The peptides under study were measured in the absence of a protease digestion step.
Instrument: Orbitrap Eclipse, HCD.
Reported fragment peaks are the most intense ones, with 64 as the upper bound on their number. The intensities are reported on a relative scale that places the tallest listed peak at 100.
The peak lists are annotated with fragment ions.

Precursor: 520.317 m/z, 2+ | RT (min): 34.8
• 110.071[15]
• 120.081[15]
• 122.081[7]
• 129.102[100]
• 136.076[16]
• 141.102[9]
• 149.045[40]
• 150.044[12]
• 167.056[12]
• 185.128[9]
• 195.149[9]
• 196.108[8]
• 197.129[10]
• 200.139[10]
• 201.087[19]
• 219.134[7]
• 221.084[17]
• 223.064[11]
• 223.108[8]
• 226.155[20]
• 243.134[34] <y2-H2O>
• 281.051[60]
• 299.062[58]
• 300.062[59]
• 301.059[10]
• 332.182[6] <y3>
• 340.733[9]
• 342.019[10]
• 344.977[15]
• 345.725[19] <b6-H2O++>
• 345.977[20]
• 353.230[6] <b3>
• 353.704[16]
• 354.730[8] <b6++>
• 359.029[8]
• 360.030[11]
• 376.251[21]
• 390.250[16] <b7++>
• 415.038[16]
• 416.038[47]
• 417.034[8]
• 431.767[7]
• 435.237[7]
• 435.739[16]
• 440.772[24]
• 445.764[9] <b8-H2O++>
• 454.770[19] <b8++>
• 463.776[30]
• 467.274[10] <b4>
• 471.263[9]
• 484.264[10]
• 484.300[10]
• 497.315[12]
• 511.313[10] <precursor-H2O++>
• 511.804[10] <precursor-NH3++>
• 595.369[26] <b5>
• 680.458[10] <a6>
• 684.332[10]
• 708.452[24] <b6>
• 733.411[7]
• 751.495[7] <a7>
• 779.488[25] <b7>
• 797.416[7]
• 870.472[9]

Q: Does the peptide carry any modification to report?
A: Modifications to report: none.

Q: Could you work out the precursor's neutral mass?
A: Applying (m/z − 1.00728) × 2 yields 1038.619 Da.

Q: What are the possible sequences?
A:
1) RPVNKLAEL | 99%

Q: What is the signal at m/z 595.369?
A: The ion b5 gives the peak at m/z 595.369; it corresponds to the first 5 residues (RPVNK), charge 1+.

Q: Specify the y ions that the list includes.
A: y3.